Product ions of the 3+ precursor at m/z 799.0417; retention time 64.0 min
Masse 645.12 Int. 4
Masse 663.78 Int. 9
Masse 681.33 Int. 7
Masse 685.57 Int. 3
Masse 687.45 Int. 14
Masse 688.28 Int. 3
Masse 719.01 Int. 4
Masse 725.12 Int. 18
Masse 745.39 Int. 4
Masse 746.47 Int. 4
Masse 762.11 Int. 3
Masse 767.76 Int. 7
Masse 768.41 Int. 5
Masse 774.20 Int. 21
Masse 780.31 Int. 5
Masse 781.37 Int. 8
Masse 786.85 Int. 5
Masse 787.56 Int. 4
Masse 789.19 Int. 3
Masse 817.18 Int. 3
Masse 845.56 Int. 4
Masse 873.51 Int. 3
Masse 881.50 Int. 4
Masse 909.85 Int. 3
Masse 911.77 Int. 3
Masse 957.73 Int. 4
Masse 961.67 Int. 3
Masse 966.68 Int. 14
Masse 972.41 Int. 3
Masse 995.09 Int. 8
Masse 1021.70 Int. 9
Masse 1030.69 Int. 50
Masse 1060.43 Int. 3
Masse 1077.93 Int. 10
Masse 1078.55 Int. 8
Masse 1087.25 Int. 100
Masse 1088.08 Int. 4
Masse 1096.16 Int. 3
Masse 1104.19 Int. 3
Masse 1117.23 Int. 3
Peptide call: EEKEESKEAAEESGVEGLGALFG (0.90)
Mods: none
Precursor error: -1.7 ppm
Cleavages seen: 7 of 22
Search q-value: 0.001
Annotated peaks: b19(3+) (663.78), b20(3+) (687.45), b21(3+) (725.12), y8-H2O (745.39), b22(3+) (774.20), b16(2+) (881.50), b18(2+) (966.68), b19(2+) (995.09), b20-H2O(2+) (1021.70), b20(2+) (1030.69), b9 (1060.43), b21-H2O(2+) (1077.93), b21(2+) (1087.25)

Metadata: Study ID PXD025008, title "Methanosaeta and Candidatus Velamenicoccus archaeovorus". Digestion enzyme: trypsin. Acquisition: CID on LTQ Orbitrap Velos. The fragment scans are low resolution (about ±0.5 m/z).